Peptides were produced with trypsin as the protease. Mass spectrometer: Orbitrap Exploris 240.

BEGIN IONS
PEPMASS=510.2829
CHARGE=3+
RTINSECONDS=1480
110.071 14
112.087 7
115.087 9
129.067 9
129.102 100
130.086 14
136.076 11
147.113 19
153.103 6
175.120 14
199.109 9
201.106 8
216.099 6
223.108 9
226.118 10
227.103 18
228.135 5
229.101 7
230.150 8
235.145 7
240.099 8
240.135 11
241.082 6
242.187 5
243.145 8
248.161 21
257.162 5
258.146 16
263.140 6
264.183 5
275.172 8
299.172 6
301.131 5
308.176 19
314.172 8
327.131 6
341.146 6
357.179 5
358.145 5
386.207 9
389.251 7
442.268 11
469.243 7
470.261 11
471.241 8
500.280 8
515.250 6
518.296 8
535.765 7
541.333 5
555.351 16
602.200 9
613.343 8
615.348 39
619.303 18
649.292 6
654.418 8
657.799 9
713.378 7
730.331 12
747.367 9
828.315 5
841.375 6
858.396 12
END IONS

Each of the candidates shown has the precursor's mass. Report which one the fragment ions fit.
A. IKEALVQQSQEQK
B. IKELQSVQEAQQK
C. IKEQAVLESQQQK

A (IKEALVQQSQEQK).

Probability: 0.99
Peak labels:
* 129.102 = y1-H2O
* 130.086 = y1-NH3
* 147.113 = y1
* 242.187 = b2
* 257.162 = y2-H2O
* 258.146 = y2-NH3
* 275.172 = y2
* 314.172 = int(EAL)
* 386.207 = y3-H2O
* 442.268 = b4
* 515.250 = y4-NH3
* 555.351 = b5
* 619.303 = y5
* 654.418 = b6
* 730.331 = y6-NH3
* 747.367 = y6
* 858.396 = y7-NH3